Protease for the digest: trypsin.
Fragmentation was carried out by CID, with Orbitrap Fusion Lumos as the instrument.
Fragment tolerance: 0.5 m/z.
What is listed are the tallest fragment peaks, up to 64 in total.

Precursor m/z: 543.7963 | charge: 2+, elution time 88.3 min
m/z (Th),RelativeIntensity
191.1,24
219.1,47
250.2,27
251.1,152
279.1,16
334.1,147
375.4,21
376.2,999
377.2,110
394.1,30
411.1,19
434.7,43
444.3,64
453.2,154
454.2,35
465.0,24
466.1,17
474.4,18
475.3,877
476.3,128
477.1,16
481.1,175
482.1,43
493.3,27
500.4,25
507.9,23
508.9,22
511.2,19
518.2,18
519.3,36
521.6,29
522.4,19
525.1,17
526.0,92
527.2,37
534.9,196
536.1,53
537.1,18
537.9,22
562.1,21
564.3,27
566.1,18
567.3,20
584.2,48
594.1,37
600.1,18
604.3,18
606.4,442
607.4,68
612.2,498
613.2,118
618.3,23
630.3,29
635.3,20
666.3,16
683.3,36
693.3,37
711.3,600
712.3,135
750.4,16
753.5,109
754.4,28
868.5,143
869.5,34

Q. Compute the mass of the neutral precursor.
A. Neutral mass = 2 × (m/z − 1.00728) = 1085.578 Da.

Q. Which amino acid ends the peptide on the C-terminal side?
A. K (lysine).

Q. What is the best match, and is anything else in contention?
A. FADFMVK(+229.16), 98%

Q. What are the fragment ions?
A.
376.2,y1
475.3,y2
606.4,y3
753.5,y4
868.5,y5
434.7,y5 2+
219.1,b2
334.1,b3
481.1,b4
612.2,b5
711.3,b6
693.3,b6-H2O
191.1,a2
453.2,a4
584.2,a5
683.3,a6
534.9,precursor-H2O 2+
476.3,y2 isotope
482.1,b4 isotope
607.4,y3 isotope
613.2,b5 isotope
712.3,b6 isotope
754.4,y4 isotope
869.5,y5 isotope

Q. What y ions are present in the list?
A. y1, y2, y3, y4 and y5.

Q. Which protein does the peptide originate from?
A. Glycine--tRNA ligase (GARS1, P41250), residues 198 to 204.

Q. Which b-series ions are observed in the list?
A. b2, b3, b4, b5 and b6.